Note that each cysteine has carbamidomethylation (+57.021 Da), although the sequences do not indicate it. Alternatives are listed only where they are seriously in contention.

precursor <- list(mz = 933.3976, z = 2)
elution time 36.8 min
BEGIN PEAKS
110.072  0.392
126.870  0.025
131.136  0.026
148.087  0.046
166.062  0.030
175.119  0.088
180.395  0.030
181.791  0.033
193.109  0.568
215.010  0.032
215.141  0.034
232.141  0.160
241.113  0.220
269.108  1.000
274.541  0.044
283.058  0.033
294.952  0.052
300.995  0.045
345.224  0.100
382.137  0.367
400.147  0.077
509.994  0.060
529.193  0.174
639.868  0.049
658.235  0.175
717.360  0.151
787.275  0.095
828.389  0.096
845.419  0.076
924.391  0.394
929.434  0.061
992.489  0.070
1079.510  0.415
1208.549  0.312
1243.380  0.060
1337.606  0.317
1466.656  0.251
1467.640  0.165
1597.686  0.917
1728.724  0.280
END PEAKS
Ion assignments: immonium H 110.072, y1 175.119, y2 232.141, a2 241.113, b2 269.108, y3 345.224, b3-H2O 382.137, b3 400.147, b4 529.193, b5 658.235, y6 717.360, b6 787.275, y7-NH3 828.389, y7 845.419, p-H2O++ 924.391, y8 992.489, y9 1079.510, y10 1208.549, y11 1337.606, y12 1466.656, y13 1597.686, y14 1728.724
Leading candidate: HMMEEESFQNEEIGR (confidence 99%)
PTMs: none; Chemical formula: C76H116N22O29S2; Matched intensity: 81%; Cleavages seen: 12 of 14; Species: Homo sapiens; Measured neutral mass: 1864.781 Da; Residues whose order the peaks leave open: N10-E12

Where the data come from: In terms of species, the sample is from Homo sapiens. Precursor fragmentation: HCD.